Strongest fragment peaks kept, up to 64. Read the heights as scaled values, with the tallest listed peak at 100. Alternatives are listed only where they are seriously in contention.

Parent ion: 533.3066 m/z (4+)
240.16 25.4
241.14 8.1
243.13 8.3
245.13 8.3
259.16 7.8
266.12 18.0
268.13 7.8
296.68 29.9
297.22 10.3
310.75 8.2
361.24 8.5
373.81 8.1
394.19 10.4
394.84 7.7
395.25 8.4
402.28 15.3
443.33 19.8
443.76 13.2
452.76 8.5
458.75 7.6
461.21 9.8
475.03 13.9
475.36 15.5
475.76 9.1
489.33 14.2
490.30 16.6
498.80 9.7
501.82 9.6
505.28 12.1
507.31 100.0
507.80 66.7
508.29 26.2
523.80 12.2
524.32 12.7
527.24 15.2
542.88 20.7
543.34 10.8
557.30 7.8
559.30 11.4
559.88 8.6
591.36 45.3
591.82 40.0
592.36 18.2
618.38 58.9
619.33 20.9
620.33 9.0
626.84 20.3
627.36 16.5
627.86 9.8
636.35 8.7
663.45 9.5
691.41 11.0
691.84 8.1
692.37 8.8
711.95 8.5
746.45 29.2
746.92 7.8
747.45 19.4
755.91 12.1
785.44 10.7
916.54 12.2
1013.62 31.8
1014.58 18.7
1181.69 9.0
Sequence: HQKIIEEAPAPGIKSEVRK (99%)
Mods: none
Formula: C94H160N28O28
Calculated mass: 2129.1957 Da
Share of listed intensity explained: 47%
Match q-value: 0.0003
Species: Homo sapiens
Order taken from the database: H1-Q2, S15-E16, V17-K19
Annotated peaks: 507.80: y9^2, 618.38: y5, 591.36: y11^2, 1013.62: y9, 746.45: y6, 619.33: y5 13C, 542.88: y10^2, 626.84: y12^2, 1014.58: y9 13C, 266.12: b2, 490.30: b4-NH3, 475.36: b8^2, 402.28: y3, 489.33: b4-H2O, 916.54: y8, 523.80: b9^2, 755.91: y14^2, 559.30: b10^2, 691.41: y13^2, 394.19: b3, 1181.69: y11, 636.35: b12^2, 310.75: b5^2, 746.92: y14-H2O^2, 394.84: y11^3, 458.75: y8^2

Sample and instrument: Sample: Homo sapiens. Proximity labeling with split TurboID in HEK293A cells co-transfected with NTD-RRP1B and CTD-PP1g, labeled with biotin for 4 h, to identify proteins near the RRP1B–PP1γ complex. Biotinylated proteins were affinity-purified and either digested on-bead or separated by SDS-PAGE. Sample details: strain: HEK293A; material: cells; genotype: co-transfected NTD-RRP1B and CTD-PP1g split TurboID; treatment: biotin labeling; time: 4 h biotin labeling; extract: streptavidin affinity purification, on-bead digestion. The proteins had been digested by trypsin. Measured on LTQ Orbitrap (HCD). Fragment m/z values are accurate only to about 0.5.